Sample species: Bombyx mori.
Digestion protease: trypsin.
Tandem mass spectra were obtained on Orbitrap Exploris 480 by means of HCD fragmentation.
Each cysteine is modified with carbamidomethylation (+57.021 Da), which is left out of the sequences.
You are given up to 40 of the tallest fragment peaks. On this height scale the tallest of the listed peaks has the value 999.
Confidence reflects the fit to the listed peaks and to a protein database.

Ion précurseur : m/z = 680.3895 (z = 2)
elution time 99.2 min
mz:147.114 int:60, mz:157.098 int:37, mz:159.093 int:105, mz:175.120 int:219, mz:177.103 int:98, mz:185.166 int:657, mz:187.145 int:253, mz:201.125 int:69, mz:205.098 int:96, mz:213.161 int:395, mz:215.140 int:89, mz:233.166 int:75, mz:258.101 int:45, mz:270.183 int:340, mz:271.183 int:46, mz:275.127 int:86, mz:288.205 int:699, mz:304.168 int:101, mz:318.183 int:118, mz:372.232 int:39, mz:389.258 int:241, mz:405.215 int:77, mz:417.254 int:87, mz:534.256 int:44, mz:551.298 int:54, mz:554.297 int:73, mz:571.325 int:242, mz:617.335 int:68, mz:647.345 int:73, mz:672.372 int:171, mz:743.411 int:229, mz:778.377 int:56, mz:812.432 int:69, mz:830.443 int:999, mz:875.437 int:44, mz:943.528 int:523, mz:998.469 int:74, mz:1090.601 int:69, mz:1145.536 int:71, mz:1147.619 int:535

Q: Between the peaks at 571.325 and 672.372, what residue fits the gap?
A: The distance between the peaks is 101.047, which fits the residue mass of threonine (T), 101.048.

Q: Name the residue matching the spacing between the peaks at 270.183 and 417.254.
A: The observed gap, 147.071, agrees with the residue mass of phenylalanine (F), 147.068.

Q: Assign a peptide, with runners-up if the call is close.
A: LVGFISATPADLR
Assignment confidence: high, 99%

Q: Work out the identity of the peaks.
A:
mz,ion
830.443,y8
288.205,y2
185.166,a2
1147.619,y11
943.528,y9
213.161,b2
270.183,b3
571.325,y5
389.258,a4
743.411,y7
175.120,y1
672.372,y6
318.183,int. GFI
304.168,int. VGF
177.103,int. GF-CO
205.098,int. GF
417.254,b4
405.215,int. GFIS
554.297,y5-NH3
201.125,int. IS
1090.601,y10
812.432,y8-H2O
157.098,int. VG

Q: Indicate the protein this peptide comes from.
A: Glycylpeptide N-tetradecanoyltransferase (101735807, A0A8R2AJZ5), residues 196 to 208.

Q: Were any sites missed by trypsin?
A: No missed sites.

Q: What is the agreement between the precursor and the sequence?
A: Referenced to the computed m/z of 680.3852, the error is +6.4 ppm.

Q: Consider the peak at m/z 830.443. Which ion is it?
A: The peak at m/z 830.443 belongs to y8, i.e. the last 8 residues (SATPADLR), charge 1+.